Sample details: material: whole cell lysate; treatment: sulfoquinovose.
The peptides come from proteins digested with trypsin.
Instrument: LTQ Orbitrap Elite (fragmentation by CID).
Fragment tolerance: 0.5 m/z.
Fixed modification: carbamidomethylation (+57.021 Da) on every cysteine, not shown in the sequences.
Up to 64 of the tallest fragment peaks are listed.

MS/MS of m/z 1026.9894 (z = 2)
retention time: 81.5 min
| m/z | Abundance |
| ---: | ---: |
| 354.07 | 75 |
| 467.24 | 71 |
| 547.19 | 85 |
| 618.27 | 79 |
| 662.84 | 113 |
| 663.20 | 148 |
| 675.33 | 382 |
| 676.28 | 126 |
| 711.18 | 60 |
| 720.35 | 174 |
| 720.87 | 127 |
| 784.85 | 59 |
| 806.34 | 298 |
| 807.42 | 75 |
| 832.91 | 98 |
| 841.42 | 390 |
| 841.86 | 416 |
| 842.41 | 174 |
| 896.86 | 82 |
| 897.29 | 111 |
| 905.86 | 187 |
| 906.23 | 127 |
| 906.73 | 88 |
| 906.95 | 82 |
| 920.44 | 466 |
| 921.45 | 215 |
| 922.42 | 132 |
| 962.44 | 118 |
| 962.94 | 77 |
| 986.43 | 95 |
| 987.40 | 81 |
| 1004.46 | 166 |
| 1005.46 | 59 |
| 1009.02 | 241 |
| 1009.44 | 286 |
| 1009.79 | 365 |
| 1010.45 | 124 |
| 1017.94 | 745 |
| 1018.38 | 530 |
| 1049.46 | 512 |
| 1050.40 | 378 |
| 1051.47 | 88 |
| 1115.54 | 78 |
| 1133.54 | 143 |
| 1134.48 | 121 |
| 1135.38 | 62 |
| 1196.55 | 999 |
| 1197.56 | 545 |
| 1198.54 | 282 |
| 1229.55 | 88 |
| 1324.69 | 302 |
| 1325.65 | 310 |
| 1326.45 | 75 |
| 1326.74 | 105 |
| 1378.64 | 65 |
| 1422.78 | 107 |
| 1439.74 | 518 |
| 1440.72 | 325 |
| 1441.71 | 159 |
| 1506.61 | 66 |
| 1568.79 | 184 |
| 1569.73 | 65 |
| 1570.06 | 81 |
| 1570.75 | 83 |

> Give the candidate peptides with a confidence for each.
* EIELEDKFENMGAQMLR	99%

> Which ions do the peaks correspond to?
1196.55  y10+
1017.94  prec-H2O++
1197.56  y10+ M+1
1439.74  y12+
1049.46  y9+
920.44  y8+
841.86  y14++
675.33  y6+
1050.40  y9+ M+1
1440.72  y12+ M+1
1325.65  y11+ M+1
1324.69  y11+
806.34  y7+
921.45  y8+ M+1
905.86  y15++
1568.79  y13+
720.35  y12++
1004.46  b8+
1133.54  b9+
676.28  y6+ M+1
1134.48  b9+ M+1
962.44  y16++
662.84  y11++
986.43  b8-H2O+
1229.55  b10-H2O+
547.19  y4+
618.27  y5+
1115.54  b9-H2O+
354.07  b3-H2O+
807.42  y7+ M+1
467.24  b4-H2O+
1506.61  b13+
1378.64  b11+
1569.73  y13+ M+1
784.85  y13++
1005.46  b8+ M+1